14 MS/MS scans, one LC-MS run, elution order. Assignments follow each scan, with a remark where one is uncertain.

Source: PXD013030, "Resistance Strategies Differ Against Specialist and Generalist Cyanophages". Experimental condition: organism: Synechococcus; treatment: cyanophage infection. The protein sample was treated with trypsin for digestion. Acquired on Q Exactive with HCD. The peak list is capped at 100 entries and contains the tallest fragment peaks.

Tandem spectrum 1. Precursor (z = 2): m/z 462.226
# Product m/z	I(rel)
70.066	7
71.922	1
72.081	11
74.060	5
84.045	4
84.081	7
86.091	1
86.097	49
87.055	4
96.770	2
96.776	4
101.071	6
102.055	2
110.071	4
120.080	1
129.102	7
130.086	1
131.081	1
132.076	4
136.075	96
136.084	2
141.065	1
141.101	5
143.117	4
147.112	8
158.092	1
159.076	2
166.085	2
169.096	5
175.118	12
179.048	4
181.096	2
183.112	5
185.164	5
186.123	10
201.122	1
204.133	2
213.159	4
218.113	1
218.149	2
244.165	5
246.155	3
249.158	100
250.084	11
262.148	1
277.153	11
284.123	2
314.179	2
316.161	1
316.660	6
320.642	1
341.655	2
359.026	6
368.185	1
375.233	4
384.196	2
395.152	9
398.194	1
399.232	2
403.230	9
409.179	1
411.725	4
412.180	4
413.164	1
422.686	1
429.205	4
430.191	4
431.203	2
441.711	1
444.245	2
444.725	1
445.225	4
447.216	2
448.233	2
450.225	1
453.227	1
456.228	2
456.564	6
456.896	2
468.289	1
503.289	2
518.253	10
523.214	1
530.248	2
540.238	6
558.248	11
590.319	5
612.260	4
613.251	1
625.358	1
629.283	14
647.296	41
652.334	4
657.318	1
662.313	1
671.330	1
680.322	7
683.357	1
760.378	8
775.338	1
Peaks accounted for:
imm(E-H2O)	84.045
imm(L/I)	86.097
imm(Q)	101.071
imm(E)	102.055
imm(Y)	136.075
y2	218.113
a2	249.158
b2	277.153
int. K[+57.0215]Q	314.179
y3	403.230
int. EDK[+57.0215]-H2O	412.180
int. DK[+57.0215]Q	429.205
int. EDK[+57.0215]	430.191
y4	518.253
int. EDK[+57.0215]Q	558.248
y5-H2O	629.283
y5	647.296
y6	760.378
Top candidate: YIEDK[+57.0215]QA
Assignment confidence: 65%

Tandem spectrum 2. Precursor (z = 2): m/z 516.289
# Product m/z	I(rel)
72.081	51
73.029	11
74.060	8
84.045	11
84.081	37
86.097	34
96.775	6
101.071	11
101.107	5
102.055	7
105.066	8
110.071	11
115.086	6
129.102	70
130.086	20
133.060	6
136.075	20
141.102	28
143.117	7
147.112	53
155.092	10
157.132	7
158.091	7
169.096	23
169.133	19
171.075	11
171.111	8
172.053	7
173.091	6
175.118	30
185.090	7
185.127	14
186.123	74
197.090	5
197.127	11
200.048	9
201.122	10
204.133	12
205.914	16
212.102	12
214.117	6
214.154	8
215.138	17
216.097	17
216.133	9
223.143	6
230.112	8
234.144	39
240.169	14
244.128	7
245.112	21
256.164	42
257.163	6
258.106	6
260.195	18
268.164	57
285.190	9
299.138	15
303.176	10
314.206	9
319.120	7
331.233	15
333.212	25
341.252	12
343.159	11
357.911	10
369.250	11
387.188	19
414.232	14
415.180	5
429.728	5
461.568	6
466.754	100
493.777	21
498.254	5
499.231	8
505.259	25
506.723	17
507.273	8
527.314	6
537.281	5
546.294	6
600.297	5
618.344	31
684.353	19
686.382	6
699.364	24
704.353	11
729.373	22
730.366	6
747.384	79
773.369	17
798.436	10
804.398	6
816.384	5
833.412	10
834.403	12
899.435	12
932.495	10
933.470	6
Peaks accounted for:
imm(V)	72.081
imm(E-H2O)	84.045
imm(K-NH3)	84.081
imm(L/I)	86.097
imm(K)	101.107
imm(E)	102.055
y1-H2O	129.102
y1-NH3	130.086
y1	147.112
y2-H2O	216.133
y2	234.144
y5-H2O++	244.128
b2-NH3	268.164
b2	285.190
y3	333.212
b3	414.232
int. ELGD	415.180
y8++	466.754
y5	505.259
b4	527.314
y6	618.344
b6	699.364
y7-H2O	729.373
y7	747.384
b7	798.436
y8	932.495
Top candidate: VK[+57.0215]ELGDVSK
Assignment confidence: 75%

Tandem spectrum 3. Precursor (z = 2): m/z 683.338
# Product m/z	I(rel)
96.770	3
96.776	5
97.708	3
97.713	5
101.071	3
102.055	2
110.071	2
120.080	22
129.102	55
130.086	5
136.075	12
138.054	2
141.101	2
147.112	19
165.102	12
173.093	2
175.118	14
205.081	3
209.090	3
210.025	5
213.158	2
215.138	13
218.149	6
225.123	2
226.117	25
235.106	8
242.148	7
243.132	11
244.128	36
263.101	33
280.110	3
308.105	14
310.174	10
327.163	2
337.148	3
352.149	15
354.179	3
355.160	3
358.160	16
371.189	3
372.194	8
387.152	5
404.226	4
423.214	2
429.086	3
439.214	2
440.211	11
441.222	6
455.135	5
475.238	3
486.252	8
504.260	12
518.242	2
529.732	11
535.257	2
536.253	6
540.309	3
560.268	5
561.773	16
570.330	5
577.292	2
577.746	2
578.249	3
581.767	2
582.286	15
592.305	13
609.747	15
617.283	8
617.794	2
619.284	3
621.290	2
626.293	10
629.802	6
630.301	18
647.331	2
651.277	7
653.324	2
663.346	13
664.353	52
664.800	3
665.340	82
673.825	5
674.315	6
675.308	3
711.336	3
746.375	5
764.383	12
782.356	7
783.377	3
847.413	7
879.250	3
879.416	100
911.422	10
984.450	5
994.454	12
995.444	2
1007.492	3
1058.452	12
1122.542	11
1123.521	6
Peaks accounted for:
imm(E)	102.055
y1-H2O	129.102
y1-NH3	130.086
imm(Y)	136.075
y1	147.112
a2	215.138
y2	218.149
b2-H2O	225.123
b2	243.132
b3	358.160
y9++	440.211
b4	486.252
y10++	504.260
y11++	561.773
y6	582.286
y12-H2O++	617.283
y12++	626.293
precursor-H2O++	673.825
precursor-NH3++	674.315
y7	711.336
y8	782.356
b7	783.377
y9	879.416
b10	984.450
y11	1122.542
Top candidate: LEDKPAESGGYAK via the M+1 peak
Assignment confidence: 99%
Mods: none
Elemental formula: C59H93N15O22
Share of listed intensity explained: 36%

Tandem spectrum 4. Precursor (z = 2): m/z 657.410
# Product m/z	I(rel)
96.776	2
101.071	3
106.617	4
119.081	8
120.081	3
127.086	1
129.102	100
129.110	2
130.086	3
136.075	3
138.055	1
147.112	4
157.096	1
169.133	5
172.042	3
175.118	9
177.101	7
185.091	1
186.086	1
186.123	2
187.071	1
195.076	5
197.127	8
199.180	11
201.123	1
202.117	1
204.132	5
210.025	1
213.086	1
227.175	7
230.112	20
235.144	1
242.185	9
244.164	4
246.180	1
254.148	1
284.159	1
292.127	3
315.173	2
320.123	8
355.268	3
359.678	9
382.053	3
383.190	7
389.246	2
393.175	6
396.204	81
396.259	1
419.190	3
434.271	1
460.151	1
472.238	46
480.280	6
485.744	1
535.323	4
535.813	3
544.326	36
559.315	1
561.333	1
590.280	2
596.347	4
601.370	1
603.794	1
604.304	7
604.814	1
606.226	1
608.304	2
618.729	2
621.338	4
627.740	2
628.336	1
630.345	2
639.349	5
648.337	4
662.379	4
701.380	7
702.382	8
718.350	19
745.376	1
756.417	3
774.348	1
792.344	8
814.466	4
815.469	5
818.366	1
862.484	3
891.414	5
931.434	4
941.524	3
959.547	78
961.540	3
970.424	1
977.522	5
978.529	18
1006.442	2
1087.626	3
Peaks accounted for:
y1-H2O	129.102
y1-NH3	130.086
y1	147.112
y2-H2O	186.123
a2	199.180
y2	204.132
b2	227.175
b3	355.268
y3	389.246
y9++	480.280
y10-H2O++	535.323
y10-NH3++	535.813
y10++	544.326
y5	561.333
y6	662.379
y8	862.484
y9-H2O	941.524
y9	959.547
y10	1087.626
Top candidate: LLKPSITTAK[+57.0215]GK
Assignment confidence: 90%
Mods: carbamidomethylation on K10
Elemental formula: C59H108N16O17
Share of listed intensity explained: 40%

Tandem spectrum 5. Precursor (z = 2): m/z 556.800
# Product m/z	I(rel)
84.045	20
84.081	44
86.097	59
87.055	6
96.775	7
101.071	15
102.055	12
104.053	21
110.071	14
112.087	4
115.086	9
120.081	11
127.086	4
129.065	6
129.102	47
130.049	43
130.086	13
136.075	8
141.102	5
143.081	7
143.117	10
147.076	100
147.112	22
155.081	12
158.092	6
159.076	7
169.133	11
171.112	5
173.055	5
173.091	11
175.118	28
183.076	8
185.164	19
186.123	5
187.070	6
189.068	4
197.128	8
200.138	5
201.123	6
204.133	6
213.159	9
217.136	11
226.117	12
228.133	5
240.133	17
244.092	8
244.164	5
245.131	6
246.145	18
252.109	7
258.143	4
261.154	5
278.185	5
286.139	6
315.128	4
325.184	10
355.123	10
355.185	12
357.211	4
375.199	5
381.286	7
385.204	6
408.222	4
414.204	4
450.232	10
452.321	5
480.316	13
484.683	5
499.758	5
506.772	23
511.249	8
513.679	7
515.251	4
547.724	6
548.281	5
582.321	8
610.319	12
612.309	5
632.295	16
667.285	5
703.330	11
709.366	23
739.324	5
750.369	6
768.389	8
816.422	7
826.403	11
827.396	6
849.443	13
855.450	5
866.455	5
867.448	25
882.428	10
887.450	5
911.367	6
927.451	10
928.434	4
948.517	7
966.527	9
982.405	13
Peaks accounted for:
imm(E-H2O)	84.045
imm(K-NH3)	84.081
imm(Q)	101.071
a1	102.055
y1-H2O	129.065
y1-NH3	130.049
y1	147.076
y2-H2O	228.133
b2-H2O	240.133
y2	246.145
b2	258.143
int. VGE	286.139
int. PQV	325.184
int. VGEV	385.204
int. PQVGE	511.249
precursor-NH3++	548.281
b5	582.321
int. PQVGEV	610.319
b7-H2O	750.369
b7	768.389
b8-H2O	849.443
y8	855.450
b8	867.448
b9-H2O	948.517
b9	966.527
Top candidate: EKPQVGEVVQ
Assignment confidence: 95%
Mods: none
Elemental formula: C48H81N13O17
Share of listed intensity explained: 36%
Cleavage: one end was not made by the enzyme

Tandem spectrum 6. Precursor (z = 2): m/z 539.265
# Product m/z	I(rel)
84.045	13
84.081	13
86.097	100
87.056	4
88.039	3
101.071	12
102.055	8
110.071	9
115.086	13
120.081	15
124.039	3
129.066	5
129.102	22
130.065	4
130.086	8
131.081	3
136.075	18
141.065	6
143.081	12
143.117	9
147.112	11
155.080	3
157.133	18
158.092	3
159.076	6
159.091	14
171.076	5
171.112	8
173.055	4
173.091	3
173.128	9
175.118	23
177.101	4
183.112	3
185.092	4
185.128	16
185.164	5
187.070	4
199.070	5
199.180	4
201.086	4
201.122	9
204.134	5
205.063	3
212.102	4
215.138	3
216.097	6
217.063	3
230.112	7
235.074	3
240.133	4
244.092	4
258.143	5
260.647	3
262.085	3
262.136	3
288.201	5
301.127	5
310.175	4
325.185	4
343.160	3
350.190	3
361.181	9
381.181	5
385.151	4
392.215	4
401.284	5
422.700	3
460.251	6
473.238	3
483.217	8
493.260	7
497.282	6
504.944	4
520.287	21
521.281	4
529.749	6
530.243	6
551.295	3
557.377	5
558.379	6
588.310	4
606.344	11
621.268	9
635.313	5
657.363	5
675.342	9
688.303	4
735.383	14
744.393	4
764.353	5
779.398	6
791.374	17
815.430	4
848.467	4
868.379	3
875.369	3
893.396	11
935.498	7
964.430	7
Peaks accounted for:
imm(K-NH3)	84.081
imm(L/I)	86.097
imm(N)	87.056
y1-H2O	129.102
y1-NH3	130.086
imm(Y)	136.075
y1	147.112
b2	262.085
y2	310.175
y3	473.238
precursor-H2O++	529.749
precursor-NH3++	530.243
y5	657.363
y6	744.393
y7	815.430
Top candidate: M[+15.9949]NASLAYYK via the M+1 peak
Assignment confidence: 55%

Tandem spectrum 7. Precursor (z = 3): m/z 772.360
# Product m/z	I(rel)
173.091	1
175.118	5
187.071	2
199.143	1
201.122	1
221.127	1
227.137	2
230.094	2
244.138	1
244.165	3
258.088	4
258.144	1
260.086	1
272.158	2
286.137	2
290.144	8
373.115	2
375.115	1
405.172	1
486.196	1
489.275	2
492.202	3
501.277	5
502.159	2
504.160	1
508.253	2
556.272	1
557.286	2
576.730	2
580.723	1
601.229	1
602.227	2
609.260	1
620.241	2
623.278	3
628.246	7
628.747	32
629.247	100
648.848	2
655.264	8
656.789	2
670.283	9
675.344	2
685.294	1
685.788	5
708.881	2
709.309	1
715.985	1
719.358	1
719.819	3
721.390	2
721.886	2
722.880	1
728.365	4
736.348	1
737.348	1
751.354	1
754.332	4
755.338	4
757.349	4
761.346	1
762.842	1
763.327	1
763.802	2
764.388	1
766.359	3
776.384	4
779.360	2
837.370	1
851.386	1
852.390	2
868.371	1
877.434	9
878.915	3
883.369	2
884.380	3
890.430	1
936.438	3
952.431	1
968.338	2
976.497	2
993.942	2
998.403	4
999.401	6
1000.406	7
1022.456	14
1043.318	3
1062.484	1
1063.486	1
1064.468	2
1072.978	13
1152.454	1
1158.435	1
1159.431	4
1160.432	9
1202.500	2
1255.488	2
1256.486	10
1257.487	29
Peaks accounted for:
y1	175.118
a2	244.165
int. VTG	258.144
b2	272.158
int. EGV	286.137
y5	489.275
y11++	557.286
b11++	670.283
y7	719.358
b12++	719.819
y14++	728.365
precursor-H2O+++	766.359
y8	776.384
y9	877.434
y16++	878.915
y17++	936.438
y10	976.497
y18++	993.942
b8-NH3	999.401
b8-NH3 isotope	1000.406
y19++	1022.456
y20-NH3++	1064.468
y20++	1072.978
b10	1202.500
Top candidate: [+57.0215]-ITGDDWDRGEHVTGTEGVSAR
Assignment confidence: 85%
Mods: carbamidomethylation on the N-terminus
Elemental formula: C95H147N31O37
Share of listed intensity explained: 24%

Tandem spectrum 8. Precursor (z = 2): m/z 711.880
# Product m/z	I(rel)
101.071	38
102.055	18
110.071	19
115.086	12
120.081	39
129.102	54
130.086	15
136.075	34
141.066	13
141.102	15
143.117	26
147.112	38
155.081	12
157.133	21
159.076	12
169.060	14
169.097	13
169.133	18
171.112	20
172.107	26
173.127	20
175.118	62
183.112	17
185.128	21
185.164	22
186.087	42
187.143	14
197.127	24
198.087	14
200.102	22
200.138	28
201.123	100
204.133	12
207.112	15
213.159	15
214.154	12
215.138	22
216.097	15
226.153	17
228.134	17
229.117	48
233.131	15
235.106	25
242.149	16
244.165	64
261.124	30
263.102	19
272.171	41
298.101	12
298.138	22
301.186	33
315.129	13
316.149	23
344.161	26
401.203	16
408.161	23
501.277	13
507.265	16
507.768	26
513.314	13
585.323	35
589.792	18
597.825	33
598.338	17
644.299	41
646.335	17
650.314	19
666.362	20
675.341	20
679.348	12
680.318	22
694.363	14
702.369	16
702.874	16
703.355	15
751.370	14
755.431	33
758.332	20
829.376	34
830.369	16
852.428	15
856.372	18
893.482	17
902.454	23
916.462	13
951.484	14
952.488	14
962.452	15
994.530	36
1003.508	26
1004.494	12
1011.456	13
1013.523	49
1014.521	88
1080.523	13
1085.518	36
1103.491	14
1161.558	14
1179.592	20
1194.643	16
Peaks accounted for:
imm(E)	102.055
imm(H)	110.071
y1-H2O	129.102
y1-NH3	130.086
y1	147.112
a2	201.123
y2-H2O	226.153
b2	229.117
y2	244.165
b3-H2O	298.138
b3	316.149
y10++	597.825
y5	666.362
precursor-H2O++	702.874
y7	893.482
b8	951.484
b8 isotope	952.488
y8	994.530
b9	1080.523
b10	1179.592
y10	1194.643
Top candidate: DLSLTNIH[+57.0215]EVPK
Assignment confidence: 70%

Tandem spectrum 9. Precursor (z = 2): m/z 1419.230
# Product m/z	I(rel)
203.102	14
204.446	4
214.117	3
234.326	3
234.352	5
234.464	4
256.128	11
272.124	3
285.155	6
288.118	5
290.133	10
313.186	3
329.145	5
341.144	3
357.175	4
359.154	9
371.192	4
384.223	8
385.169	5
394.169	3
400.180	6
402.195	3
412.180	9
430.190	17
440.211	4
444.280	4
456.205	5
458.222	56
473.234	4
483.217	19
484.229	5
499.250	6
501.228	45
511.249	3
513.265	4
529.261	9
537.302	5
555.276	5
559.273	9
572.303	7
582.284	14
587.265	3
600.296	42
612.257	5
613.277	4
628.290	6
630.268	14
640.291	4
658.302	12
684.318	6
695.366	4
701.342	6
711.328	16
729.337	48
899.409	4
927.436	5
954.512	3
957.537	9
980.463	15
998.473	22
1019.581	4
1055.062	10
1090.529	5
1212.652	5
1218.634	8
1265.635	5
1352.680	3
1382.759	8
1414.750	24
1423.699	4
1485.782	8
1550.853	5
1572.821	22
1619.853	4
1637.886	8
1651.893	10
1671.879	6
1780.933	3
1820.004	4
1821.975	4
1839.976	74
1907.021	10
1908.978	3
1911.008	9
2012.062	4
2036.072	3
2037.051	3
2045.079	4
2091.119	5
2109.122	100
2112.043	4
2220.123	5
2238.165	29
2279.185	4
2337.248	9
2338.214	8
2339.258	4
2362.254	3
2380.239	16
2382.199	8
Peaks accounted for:
y2	203.102
int. AAA	214.117
int. SAP	256.128
y3-H2O	272.124
int. AAAA	285.155
b3	288.118
y3	290.133
int. AAAV	313.186
int. DAAA	329.145
b4-H2O	341.144
int. TPAS	357.175
b4	359.154
int. AAVE	371.192
a5	402.195
b5-H2O	412.180
b5	430.190
y5-H2O	440.211
y5	458.222
a6	473.234
b6-H2O	483.217
b6	501.228
int. PTAPAV	537.302
y6	559.273
a7	572.303
b7-H2O	582.284
b7	600.296
a8	701.342
b8-H2O	711.328
b8	729.337
b10	927.436
b11-H2O	980.463
b11	998.473
y22++	1055.062
y11	1090.529
y12	1218.634
b14	1265.635
y14	1414.750
b16	1423.699
y15	1485.782
y16	1572.821
y17	1671.879
y19-H2O	1821.975
y19	1839.976
y20	1911.008
y21	2012.062
b22	2045.079
y22-H2O	2091.119
y22	2109.122
y23-H2O	2220.123
y23	2238.165
b24	2279.185
b25	2380.239
Top candidate: TDAAAAVEPTAPAVSAPVKPTVSFTPASPS
Assignment confidence: 99%
Mods: none
Elemental formula: C126H201N31O43
Share of listed intensity explained: 75%
Cleavage: one end was not made by the enzyme

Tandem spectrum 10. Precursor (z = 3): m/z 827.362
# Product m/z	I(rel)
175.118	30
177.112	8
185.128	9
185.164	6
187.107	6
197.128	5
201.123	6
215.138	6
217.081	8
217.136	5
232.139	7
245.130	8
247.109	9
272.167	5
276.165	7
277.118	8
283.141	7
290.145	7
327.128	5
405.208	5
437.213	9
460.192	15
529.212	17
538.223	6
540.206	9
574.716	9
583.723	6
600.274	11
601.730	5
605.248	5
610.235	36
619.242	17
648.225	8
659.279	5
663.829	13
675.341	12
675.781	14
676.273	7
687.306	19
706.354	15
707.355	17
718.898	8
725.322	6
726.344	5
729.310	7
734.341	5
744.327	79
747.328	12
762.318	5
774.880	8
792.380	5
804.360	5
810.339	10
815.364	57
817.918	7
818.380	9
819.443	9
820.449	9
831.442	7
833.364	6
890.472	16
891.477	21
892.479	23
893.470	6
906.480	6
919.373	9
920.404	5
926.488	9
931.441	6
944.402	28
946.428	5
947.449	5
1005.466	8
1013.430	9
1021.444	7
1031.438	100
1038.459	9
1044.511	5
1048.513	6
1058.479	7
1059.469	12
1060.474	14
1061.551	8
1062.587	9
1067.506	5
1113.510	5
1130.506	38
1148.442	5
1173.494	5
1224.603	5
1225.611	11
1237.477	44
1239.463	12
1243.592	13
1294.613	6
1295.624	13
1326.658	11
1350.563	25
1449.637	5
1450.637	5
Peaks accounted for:
y1	175.118
int. AL	185.128
int. VS	187.107
int. SE	217.081
y2	290.145
y3	437.213
b8++	460.192
b9++	540.206
b10-H2O++	574.716
b10++	583.723
y4	600.274
b11-H2O++	610.235
b11++	619.242
b12++	675.781
y5	687.306
b13++	725.322
y6	744.327
b6	747.328
b7	804.360
y7	815.364
b15++	833.364
b8	919.373
y8	944.402
y9-H2O	1013.430
y9	1031.438
y10	1130.506
b10-H2O	1148.442
b11	1237.477
y11	1243.592
b12	1350.563
b13	1449.637
b13 isotope	1450.637
Top candidate: KMETT[+27.9949]QGDC[+57.0215]SALVSEAGSYFDR
Assignment confidence: 40%
Alternatives: KMET[+27.9949]TQGDC[+57.0215]SALVSEAGSYFDR (40%); [+27.9949]-KMETTQGDC[+57.0215]SALVSEAGSYFDR (5%)
The site of the modification is ambiguous.

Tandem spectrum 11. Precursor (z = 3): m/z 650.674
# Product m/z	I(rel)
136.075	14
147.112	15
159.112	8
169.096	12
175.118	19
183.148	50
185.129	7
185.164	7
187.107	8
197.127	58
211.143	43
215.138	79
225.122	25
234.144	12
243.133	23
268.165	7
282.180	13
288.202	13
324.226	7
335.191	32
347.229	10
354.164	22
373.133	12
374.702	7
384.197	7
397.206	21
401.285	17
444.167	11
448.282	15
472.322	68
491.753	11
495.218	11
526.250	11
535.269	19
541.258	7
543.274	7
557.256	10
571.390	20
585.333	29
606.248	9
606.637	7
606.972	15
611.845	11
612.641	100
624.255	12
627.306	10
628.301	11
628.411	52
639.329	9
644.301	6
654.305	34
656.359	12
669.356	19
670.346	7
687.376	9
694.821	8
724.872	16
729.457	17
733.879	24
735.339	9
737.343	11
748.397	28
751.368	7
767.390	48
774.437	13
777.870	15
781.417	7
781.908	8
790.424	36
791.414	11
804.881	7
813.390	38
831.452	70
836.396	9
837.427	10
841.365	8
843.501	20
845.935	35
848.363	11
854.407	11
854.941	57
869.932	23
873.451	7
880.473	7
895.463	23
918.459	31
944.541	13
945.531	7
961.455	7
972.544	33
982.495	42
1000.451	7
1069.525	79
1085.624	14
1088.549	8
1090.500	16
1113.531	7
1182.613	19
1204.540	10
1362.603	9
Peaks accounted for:
imm(Y)	136.075
y1	147.112
a2	183.148
b2	211.143
y2	234.144
int. PLA	282.180
b3	324.226
y3	335.191
int. DEQ	373.133
y6++	374.702
int. PLAD	397.206
int. ADEQ	444.167
y8++	491.753
int. PLADE	526.250
y9++	535.269
y5	585.333
y16+++	612.641
b6	639.329
int. PLADEQ	654.305
y6	748.397
b13++	751.368
b7	767.390
y13++	777.870
y14-NH3++	804.881
y14++	813.390
y15++	869.932
b8	880.473
y7	895.463
y16++	918.459
y8	982.495
y9	1069.525
y10	1182.613
Top candidate: IPLADEQISSFYHITSK via the M+1 peak
Assignment confidence: 99%
Mods: none
Elemental formula: C89H137N21O28
Share of listed intensity explained: 41%

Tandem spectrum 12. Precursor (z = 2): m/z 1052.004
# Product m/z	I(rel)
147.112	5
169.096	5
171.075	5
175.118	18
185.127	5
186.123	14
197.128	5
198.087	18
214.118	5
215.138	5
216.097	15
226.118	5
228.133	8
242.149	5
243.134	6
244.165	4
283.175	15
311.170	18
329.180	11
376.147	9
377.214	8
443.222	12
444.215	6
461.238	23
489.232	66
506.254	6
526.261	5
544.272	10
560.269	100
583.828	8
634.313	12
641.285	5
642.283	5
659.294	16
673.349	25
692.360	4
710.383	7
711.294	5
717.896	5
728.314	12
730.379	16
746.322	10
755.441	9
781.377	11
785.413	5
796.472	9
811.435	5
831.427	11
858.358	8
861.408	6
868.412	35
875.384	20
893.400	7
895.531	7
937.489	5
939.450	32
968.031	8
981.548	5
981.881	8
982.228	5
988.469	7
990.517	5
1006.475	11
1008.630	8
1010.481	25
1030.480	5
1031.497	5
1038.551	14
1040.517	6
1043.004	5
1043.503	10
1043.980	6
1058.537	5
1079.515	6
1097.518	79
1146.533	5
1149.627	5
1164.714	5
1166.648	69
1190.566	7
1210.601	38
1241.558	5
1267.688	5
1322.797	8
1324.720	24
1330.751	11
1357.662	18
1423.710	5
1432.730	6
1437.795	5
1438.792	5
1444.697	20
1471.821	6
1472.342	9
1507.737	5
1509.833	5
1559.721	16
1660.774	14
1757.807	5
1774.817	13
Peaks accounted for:
y1	175.118
b2-H2O	198.087
b2	216.097
int. LN	228.133
b3-H2O	311.170
b3	329.180
y3	377.214
b4	443.222
y4-NH3	489.232
y4	506.254
b5-H2O	526.261
b5	544.272
y5	634.313
b6-H2O	641.285
b6	659.294
b7-H2O	728.314
b7	746.322
y6	781.377
y7	868.412
b8-H2O	875.384
b8	893.400
y8	939.450
b9-H2O	988.469
b9	1006.475
y9	1010.481
precursor-H2O++	1043.004
precursor-H2O++ isotope	1043.503
y10-H2O	1079.515
y10	1097.518
b11-H2O	1146.533
y11	1210.601
y12	1357.662
y13	1444.697
y14	1559.721
y15	1660.774
y16-NH3	1757.807
y16	1774.817
Top candidate: [+57.0215]-ASLNTDSFISAASFQETTR
Assignment confidence: 55%

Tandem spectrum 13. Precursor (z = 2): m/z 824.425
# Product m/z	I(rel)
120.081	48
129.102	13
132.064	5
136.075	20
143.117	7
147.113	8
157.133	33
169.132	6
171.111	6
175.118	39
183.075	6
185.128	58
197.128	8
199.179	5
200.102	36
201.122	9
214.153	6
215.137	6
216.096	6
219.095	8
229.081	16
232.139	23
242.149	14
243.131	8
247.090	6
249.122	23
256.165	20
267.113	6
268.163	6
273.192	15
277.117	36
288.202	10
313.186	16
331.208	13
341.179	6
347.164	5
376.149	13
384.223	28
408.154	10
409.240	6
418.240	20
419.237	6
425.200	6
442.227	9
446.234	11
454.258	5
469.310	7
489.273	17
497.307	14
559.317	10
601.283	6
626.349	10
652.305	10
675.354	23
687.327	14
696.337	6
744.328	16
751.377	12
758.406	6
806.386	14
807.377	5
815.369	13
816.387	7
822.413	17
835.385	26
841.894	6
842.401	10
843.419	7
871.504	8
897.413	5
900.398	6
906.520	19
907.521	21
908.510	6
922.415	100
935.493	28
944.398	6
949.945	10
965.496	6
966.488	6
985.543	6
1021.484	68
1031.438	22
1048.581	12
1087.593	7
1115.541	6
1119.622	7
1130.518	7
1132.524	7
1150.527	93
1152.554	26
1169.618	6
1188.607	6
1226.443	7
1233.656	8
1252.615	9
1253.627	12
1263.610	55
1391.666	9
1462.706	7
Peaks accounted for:
a2	157.133
y1	175.118
b2	185.128
int. AQ	200.102
int. QL-CO	214.153
int. LE-CO	215.137
int. ASG	216.096
int. QL	242.149
int. LE	243.131
b3	256.165
int. LAQ	313.186
y3	331.208
b4	384.223
y4	418.240
int. AQLE	442.227
a5	469.310
y5	489.273
b5	497.307
b6	626.349
y6	675.354
y12-H2O++	687.327
y12++	696.337
y7	835.385
y8	922.415
y9	1021.484
y10-H2O	1132.524
y10	1150.527
y11	1263.610
y12	1391.666
y13	1462.706
Top candidate: ALAQLEVSC[+57.0215]WASGVR via the M+1 peak
Assignment confidence: 99%
Mods: carbamidomethylation on C9
Elemental formula: C71H115N21O22S
Share of listed intensity explained: 50%

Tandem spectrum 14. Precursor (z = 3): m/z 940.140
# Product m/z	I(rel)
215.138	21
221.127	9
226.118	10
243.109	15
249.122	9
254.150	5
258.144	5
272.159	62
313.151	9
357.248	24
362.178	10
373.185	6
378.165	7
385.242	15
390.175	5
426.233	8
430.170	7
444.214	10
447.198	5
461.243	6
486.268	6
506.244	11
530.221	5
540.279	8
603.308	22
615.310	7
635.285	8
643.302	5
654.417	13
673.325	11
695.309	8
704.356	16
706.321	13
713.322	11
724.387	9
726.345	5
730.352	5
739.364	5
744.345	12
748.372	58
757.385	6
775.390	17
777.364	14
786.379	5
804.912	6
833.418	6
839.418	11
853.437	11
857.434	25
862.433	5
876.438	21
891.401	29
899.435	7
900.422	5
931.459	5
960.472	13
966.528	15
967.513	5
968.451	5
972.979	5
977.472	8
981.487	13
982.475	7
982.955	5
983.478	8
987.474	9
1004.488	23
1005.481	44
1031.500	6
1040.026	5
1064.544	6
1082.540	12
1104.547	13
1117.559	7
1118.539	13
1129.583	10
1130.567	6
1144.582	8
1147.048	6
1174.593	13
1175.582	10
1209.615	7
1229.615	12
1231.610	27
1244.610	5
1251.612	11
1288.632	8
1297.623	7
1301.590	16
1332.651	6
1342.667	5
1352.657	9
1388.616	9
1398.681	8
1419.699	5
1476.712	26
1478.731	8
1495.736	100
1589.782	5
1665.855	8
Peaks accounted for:
int. SAL-H2O	254.150
y2-H2O	258.144
int. SAL	272.159
b4-H2O	313.151
int. PQF	373.185
b5-H2O	426.233
int. LPQF	486.268
y4	506.244
y5	635.285
y6	706.321
b8-H2O	726.345
y15-NH3++	730.352
b8	744.345
y7	777.364
b9-H2O	839.418
b9	857.434
y8	891.401
y19-NH3++	972.979
y19++	981.487
y9-NH3	987.474
y9	1004.488
b11-H2O	1064.544
b11	1082.540
y10	1117.559
y22++	1130.567
y11	1174.593
b12	1229.615
y12	1231.610
y24++	1244.610
y13	1332.651
b13	1342.667
y14	1419.699
y15	1476.712
y16	1589.782
Top candidate: TASALN[+0.9840]GQLPQFIGSTGGLLNAAETEEK
Assignment confidence: 90%
Alternatives: TASALNGQ[+0.9840]LPQFIGSTGGLLNAAETEEK (5%)
The site of the modification is ambiguous.
Mods: deamidation on N6
Elemental formula: C121H196N32O45
Share of listed intensity explained: 34%